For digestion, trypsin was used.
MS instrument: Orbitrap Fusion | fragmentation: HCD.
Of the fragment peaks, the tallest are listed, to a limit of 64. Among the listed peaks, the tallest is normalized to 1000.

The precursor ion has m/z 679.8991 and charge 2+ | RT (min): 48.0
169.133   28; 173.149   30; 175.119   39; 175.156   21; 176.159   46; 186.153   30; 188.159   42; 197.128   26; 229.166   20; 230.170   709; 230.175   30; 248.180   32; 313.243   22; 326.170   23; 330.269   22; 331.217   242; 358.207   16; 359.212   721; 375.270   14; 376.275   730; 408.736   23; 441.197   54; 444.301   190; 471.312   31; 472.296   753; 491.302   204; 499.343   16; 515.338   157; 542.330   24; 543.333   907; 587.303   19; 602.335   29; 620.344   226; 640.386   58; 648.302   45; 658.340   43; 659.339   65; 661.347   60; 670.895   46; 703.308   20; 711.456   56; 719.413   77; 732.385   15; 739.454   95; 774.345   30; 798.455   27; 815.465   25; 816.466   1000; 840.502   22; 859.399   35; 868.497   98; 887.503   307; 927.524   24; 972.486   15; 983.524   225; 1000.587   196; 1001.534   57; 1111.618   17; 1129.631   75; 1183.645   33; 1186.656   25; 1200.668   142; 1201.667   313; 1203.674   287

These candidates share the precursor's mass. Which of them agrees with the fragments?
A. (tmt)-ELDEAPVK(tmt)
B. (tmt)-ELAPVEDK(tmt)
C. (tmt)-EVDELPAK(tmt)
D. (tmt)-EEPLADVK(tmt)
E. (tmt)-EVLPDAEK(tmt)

Candidate B. Matched b and y ions: 6 for A, 15 for B, 4 for C, 4 for D and 4 for E.

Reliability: 99%
Peak assignments:
- 376.275: y1
- 491.302: y2
- 620.344: y3
- 719.413: y4
- 816.466: y5
- 408.736: y5^2+
- 887.503: y6
- 1000.587: y7
- 359.212: b1
- 472.296: b2
- 543.333: b3
- 640.386: b4
- 739.454: b5
- 868.497: b6
- 983.524: b7
- 602.335: y3-H2O
- 798.455: y5-H2O
- 331.217: a1
- 444.301: a2
- 515.338: a3
- 711.456: a5
- 840.502: a6
- 670.895: prec-H2O^2+
- 169.133: internal PV-CO
- 197.128: internal PV
- 326.170: internal PVE
- 441.197: internal PVED
- 230.170: cleaved tag